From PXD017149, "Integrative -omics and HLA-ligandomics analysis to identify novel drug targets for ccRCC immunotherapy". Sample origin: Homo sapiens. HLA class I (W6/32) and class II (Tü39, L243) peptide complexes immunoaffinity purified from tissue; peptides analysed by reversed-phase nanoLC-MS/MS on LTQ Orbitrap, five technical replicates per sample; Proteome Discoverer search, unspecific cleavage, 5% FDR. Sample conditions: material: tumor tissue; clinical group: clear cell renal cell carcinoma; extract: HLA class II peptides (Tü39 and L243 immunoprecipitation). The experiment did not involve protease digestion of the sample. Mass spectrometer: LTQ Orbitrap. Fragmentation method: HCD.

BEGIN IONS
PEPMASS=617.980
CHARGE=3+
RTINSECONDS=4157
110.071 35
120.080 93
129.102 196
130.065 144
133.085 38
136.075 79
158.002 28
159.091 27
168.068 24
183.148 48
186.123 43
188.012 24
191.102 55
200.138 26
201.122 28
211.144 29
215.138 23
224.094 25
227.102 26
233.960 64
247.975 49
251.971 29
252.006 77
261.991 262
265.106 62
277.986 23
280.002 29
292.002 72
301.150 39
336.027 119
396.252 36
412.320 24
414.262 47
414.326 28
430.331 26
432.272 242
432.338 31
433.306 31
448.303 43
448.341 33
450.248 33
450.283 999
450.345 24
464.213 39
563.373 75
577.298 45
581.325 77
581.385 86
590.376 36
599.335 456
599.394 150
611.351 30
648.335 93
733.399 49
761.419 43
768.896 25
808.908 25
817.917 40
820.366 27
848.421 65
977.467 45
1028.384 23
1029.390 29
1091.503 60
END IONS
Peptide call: GKDYIALNEDLRSWTA, 0.45; alternatively GKDYLALNEDLRSWTA, 0.45
These differ only by I and L, which have the same mass.
Observed mass: 1850.918 Da
Explained peaks, assuming the first: 136.075 imm. Y, 159.091 imm. W, 186.123 b2, 191.102 y2, 224.094 b4-NH3++, 301.150 b3, 464.213 b4, 577.298 b5, 648.335 b6, 733.399 y6, 761.419 b7, 848.421 y7, 977.467 y8, 1091.503 y9